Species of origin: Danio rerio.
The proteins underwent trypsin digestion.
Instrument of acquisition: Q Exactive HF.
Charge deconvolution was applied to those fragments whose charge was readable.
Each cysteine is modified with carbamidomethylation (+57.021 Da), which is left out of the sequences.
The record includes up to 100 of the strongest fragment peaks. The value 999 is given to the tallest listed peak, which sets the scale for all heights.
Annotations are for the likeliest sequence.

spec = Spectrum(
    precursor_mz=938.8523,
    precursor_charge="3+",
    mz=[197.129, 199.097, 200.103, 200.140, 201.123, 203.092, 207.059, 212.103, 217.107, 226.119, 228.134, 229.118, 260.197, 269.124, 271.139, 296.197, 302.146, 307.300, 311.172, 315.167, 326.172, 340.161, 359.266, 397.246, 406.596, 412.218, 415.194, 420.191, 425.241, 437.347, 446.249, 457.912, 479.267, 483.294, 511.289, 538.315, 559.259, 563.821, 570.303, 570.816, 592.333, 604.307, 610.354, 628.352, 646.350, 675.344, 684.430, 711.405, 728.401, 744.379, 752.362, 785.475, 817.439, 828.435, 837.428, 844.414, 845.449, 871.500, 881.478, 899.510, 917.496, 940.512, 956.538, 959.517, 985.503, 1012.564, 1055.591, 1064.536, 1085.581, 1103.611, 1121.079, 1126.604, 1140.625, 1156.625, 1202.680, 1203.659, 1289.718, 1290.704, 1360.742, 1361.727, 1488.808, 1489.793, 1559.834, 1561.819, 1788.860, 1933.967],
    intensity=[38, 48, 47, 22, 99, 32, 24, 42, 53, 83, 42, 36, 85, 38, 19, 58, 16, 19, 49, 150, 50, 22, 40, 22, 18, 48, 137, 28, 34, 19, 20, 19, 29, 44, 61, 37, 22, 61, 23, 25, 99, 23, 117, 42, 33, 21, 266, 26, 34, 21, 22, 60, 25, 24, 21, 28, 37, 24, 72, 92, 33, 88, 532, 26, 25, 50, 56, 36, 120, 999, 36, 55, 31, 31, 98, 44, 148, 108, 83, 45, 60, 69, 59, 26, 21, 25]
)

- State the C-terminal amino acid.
  K (lysine).

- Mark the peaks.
  260.20 y2; 359.27 y3; 684.43 y6; 785.48 y7; 899.51 y8; 956.54 y9; 1103.61 y10; 1202.68 y11; 1289.72 y12; 1360.74 y13; 1488.81 y15; 1559.83 y16; 201.12 b2; 315.17 b3; 412.22 b4; 511.29 b5; 610.35 b6; 711.41 b7; 1085.58 b11; 1156.63 b12; 483.29 a5; 197.13 PV internal; 200.10 AGA internal; 200.14 IN-CO internal; 212.10 NP internal; 228.13 IN internal; 229.12 LD internal; 271.14 AGAA internal; 296.20 PVV internal; 311.17 NPV internal; 326.17 PLD internal; 397.25 PVVT internal; 425.24 PLDV internal

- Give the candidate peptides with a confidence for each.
    SINPVVTGLFGAVAGAASVFGNTPLDVIK	99%

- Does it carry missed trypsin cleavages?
  None were missed.